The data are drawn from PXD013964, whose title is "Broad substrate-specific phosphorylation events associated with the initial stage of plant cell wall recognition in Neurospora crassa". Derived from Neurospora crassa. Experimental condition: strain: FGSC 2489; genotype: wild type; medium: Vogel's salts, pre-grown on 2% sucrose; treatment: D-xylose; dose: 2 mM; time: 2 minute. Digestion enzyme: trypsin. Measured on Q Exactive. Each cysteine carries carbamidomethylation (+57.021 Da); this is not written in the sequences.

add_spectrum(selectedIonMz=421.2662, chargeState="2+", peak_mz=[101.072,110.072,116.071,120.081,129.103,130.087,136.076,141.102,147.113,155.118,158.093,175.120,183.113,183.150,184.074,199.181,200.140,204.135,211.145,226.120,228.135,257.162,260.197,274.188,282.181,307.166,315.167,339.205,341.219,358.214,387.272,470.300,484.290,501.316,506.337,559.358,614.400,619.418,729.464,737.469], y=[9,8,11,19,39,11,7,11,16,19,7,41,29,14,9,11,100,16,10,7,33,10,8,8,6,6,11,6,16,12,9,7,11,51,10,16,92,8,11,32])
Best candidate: NLLNLVR
Est. probability: 99%
Alternatives: none close
PTMs: none; Molecular formula: C37H68N12O10; Bond coverage: 5 of 6; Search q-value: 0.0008
Fragment matches:
200.14 → a2
614.40 → y5
501.32 → y4
175.12 → y1
228.14 → b2
341.22 → b3
484.29 → y4-17
257.16 → y2-17
387.27 → y3
274.19 → y2
158.09 → y1-17